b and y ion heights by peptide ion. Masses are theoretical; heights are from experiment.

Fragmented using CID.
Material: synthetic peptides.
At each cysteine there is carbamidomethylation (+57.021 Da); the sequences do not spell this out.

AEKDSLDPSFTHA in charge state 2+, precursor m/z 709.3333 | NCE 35
201.09 1 b2
227.11 2 y2
328.16 3 y3
329.18 2 b3
330.16 1 y6++
380.18 1 b7++
444.21 9 b4
444.22 9 y8++
472.22 1 b9++
475.23 3 y4
531.24 5 b5
545.25 2 y10++
562.26 4 y5
596.28 3 b11++
609.29 26 y11++
644.33 11 b6
659.31 100 y6
664.81 27 b12++
673.81 17 y12++
759.35 69 b7
774.34 18 y7
856.40 1 b8
887.43 6 y8
943.44 2 b9
974.46 14 y9
1089.48 20 y10
1090.51 10 b10
1191.55 6 b11
1217.58 2 y11

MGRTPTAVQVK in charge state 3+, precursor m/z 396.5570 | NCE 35
147.11 1 y1
173.09 1 b3++
187.62 1 y3++
189.07 1 b2
223.61 1 b4++
237.16 2 y4++
246.18 1 y2
272.14 6 b5++
272.68 6 y5++
322.66 17 b6++
323.20 17 y6++
345.17 1 b3
358.18 6 b7++
371.73 2 y7++
407.72 2 b8++
422.25 1 y8++
446.22 2 b4
471.74 2 b9++
473.31 13 y4
500.30 3 y9++
521.28 1 b10++
528.81 100 y10++
543.27 1 b5
544.35 21 y5
644.32 2 b6
645.39 3 y6
715.36 2 b7
742.45 1 y7
814.42 1 b8
843.49 1 y8
942.48 1 b9

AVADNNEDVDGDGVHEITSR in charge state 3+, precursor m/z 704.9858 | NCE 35
242.15 7 b3
262.15 9 y2
303.17 1 y5++
357.18 7 b4
363.20 4 y3
371.70 9 y6++
421.23 2 y7++
449.74 27 y8++
471.22 8 b5
476.28 8 y4
507.25 5 y9++
535.76 49 y10++
585.26 4 b6
593.28 63 y11++
605.33 14 y5
642.81 100 y12++
714.31 3 b7
742.38 16 y6
754.82 5 b15++
764.85 39 y14++
819.34 4 b16++
821.87 71 y15++
829.33 9 b8
841.45 2 y7
878.89 51 y16++
898.47 13 y8
928.40 15 b9
1013.50 3 y9
1043.43 8 b10
1070.52 9 y10
1215.48 7 b12
1284.62 2 y12
1750.75 1 b17

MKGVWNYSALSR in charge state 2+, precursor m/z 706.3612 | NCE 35
260.14 14 b2
262.15 6 y2
317.16 5 b3
348.69 1 y6++
375.24 4 y3
405.71 1 y7++
416.23 16 b4
440.21 2 b7++
446.27 10 y4
498.75 2 y8++
519.25 2 b9++
533.30 23 y5
548.28 1 y9++
576.79 7 y10++
602.31 13 b5
619.31 3 b11++
640.84 28 y11++
696.37 25 y6
716.35 3 b6
810.41 40 y7
879.42 8 b7
966.45 5 b8
996.49 100 y8
1037.49 2 b9
1095.56 12 y9
1150.57 6 b10
1152.58 81 y10
1237.60 4 b11
1280.67 1 y11

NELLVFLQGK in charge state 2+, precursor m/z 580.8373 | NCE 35
204.13 9 y2
244.09 27 b2
332.19 17 y3
357.18 65 b3
402.75 1 y7++
445.28 29 y4
459.29 3 y8++
470.26 61 b4
523.82 3 y9++
569.33 47 b5
592.35 71 y5
691.41 100 y6
716.40 19 b6
804.50 81 y7
829.48 19 b7
917.58 62 y8
957.54 18 b8
1014.56 3 b9
1046.62 1 y9

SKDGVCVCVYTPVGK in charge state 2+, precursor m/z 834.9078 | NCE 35
303.20 3 y3
331.16 7 b3
382.22 5 y7++
388.18 1 b4
400.26 49 y4
462.24 1 y8++
487.25 18 b5
501.30 24 y5
503.23 1 b9++
511.77 1 y9++
635.28 1 b11++
641.32 1 y11++
647.28 12 b6
664.37 27 y6
683.81 2 b12++
727.34 1 y13++
733.34 2 b13++
746.35 28 b7
763.43 16 y7
791.39 10 y14++
906.38 11 b8
923.47 55 y8
1005.45 23 b9
1022.53 30 y9
1168.51 29 b10
1182.56 100 y10
1269.56 69 b11
1281.63 7 y11
1338.65 32 y12
1366.61 1 b12
1453.68 35 y13
1465.68 25 b13
1522.70 6 b14

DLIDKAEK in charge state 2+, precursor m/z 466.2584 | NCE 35
147.11 4 y1
229.12 38 b2
238.15 1 y4++
276.16 2 y2
328.68 1 b6++
342.20 8 b3
347.19 8 y3
352.20 39 y6++
408.74 63 y7++
457.23 79 b4
475.29 22 y4
585.32 2 b5
590.31 68 y5
656.36 3 b6
703.40 100 y6
785.40 18 b7